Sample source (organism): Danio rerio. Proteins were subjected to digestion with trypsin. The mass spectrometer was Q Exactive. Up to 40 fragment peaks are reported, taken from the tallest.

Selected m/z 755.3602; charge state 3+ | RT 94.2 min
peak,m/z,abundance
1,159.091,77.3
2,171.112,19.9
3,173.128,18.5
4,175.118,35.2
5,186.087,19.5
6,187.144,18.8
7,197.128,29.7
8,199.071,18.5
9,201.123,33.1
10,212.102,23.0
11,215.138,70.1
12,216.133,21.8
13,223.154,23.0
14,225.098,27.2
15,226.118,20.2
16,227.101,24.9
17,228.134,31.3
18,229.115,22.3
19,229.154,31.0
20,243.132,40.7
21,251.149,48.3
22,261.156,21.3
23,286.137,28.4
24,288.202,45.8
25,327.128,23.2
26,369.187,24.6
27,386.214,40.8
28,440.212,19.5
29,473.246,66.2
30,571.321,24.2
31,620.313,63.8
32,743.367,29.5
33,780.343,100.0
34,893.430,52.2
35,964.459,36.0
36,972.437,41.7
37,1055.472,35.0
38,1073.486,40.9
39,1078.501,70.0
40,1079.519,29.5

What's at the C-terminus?
Arginine [R].

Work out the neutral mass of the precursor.
Neutral mass: 2263.059 Da; formula: (m/z − 1.00728) × 3.

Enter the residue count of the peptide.
20 amino acid residues.

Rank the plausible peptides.
HLYTLDGGDTINALC[+57.0215]FSPNR
P(correct): 0.99
Competing matches: none

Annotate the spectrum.
175.118 y1 +R | 386.214 y3 +PN | 473.246 y4 +S | 620.313 y5 +F | 780.343 y6 +C[+57.0215] | 893.430 y7 +L | 964.459 y8 +A | 1078.501 y9 +N | 251.149 b2 +HL | 743.367 b6 | 972.437 b9 +GGD | 1073.486 b10 +T | 369.187 y3-NH3 | 1055.472 b10-H2O | 223.154 a2 | 186.087 internal NA | 187.144 internal TL-CO | 197.128 internal TL-H2O | 201.123 internal LD-CO | 212.102 internal PN | 215.138 internal TL | 228.134 internal IN | 229.115 internal LD | 286.137 internal LDG

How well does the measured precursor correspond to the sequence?
We calculate m/z 755.3637, so the error is -4.6 ppm.

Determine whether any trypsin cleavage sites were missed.
No site was missed.